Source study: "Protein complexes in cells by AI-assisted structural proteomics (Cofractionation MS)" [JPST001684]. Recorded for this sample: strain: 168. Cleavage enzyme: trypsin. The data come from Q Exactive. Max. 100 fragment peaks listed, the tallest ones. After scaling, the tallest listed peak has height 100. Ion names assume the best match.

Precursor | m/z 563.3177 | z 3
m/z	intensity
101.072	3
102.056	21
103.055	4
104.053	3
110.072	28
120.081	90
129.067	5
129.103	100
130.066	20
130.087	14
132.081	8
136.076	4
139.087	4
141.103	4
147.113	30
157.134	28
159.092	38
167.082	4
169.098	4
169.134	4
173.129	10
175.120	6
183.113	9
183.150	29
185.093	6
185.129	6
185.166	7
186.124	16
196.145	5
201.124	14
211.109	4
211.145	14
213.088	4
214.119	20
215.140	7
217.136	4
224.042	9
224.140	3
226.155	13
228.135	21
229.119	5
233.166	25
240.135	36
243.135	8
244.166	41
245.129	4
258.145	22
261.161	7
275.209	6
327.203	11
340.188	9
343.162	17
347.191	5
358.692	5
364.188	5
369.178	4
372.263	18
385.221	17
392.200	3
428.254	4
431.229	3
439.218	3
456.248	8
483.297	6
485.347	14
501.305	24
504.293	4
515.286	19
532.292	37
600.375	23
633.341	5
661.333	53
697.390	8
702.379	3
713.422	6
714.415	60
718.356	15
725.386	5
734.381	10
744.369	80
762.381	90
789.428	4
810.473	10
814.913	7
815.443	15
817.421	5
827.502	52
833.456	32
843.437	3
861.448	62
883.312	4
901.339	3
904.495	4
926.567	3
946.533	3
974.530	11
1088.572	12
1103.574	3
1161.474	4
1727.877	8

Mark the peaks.
147.113 is y(1) +K, 244.166 is y(2) +P, 372.263 is y(3) +K, 501.305 is y(4) +E, 600.375 is y(5) +V, 714.415 is y(6) +N, 827.502 is y(7) +L, 926.567 is y(8) +V, 385.221 is b(3) +RDL, 532.292 is b(4) +F, 661.333 is b(5) +E, 762.381 is b(6) +T, 861.448 is b(7) +V, 431.229 is b(7) 2+, 974.530 is b(8) +L, 1088.572 is b(9) +N, 129.103 is y(1)-H2O, 130.087 is y(1)-NH3, 226.155 is y(2)-H2O, 483.297 is y(4)-H2O, 697.390 is y(6)-NH3, 810.473 is y(7)-NH3, 744.369 is b(6)-H2O, 843.437 is b(7)-H2O, 504.293 is a(4), 633.341 is a(5), 734.381 is a(6), 833.456 is a(7), 946.533 is a(8), 173.129 is int TV-CO, 183.113 is int TV-H2O, 186.124 is int NV-CO, 201.124 is int TV, 214.119 is int NV, 228.135 is int LN, 229.119 is int DL, 233.166 is int LF-CO, 240.135 is int EK-H2O, 258.145 is int EK, 261.161 is int LF, 327.203 is int VLN, 343.162 is int NVE, 428.254 is int TVLN, 456.248 is int LNVE, 102.056 is immonium E, 120.081 is immonium F

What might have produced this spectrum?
{"RDLFETVLNVEKPK": "99%"}

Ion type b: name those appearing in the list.
b3, b4, b5, b6, b7, b8 and b9.

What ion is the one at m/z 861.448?
For m/z 861.448, the assignment is b(7): the first 7 residues (RDLFETV), charge 1+.

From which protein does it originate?
Glucose-6-phosphate isomerase (pgi, P80860), residues 322 to 335.